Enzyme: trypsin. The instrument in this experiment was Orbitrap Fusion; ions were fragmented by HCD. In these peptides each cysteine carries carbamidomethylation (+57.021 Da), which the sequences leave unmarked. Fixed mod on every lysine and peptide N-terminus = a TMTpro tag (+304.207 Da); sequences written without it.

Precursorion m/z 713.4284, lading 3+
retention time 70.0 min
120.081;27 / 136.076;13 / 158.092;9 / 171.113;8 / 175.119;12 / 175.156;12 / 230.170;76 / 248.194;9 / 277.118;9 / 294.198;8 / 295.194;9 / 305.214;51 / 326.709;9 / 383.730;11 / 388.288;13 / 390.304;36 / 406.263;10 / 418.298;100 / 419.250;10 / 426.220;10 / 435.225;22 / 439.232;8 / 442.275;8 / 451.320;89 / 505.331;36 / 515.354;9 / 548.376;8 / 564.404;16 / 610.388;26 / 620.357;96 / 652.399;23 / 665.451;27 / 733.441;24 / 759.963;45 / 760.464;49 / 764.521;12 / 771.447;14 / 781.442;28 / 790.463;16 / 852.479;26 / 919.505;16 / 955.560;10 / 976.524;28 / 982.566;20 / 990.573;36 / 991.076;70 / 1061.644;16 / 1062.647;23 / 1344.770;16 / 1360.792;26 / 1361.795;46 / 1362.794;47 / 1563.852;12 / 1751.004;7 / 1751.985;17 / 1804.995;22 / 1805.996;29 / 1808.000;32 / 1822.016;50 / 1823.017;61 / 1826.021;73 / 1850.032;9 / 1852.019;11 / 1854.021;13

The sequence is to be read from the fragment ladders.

Precursor record: m/z 713.4284 | charge 3+ | neutral mass 2137.263 Da.

y series from the C-terminal end, starting value H2O + H+ (19.018):
y1 451.320: +432.302 = K(+304.21)
y2 564.404: +113.084 = L/I
y3 665.451: +101.047 = T
y4 764.521: +99.070 = V
Intact peptide (MH+) less the final y ion: 1373.75 = an unread stretch

Beginning at a proton (1.007), read the b ions from the N-terminus:
b1 418.298: +417.291 = L/I with the terminal +304.21
b2 505.331: +87.033 = S
b3 620.357: +115.026 = D
b4 733.441: +113.084 = L/I
b5 790.463: +57.022 = G
b6 919.505: +129.042 = E
b7 976.524: +57.019 = G

The complement of y 764.521 lies 398.23 from b 976.524: an unread stretch

Combined: LSDLGEG{398.23}VTLK. These steps give only the mass of each gap. L is written for L/I.

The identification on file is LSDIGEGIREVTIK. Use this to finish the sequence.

- IRE: calculated 398.228, observed 398.23
The whole peptide comes to 2137.260 Da, against 2137.263 measured.

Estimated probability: 99%
Ion assignments: 418.30 (b(1)), 620.36 (b(3)), 451.32 (y(1)), 305.21 (whole tag), 760.46 (y(11)^2+ M+1), 759.96 (y(11)^2+), 390.30 (a(1)), 505.33 (b(2)), 976.52 (b(7)), 665.45 (y(3)), 610.39 (y(8)^2+), 852.48 (y(13)-NH3^2+), 733.44 (b(4)), 564.40 (y(2)), 790.46 (b(5)), 919.51 (b(6)), 764.52 (y(4))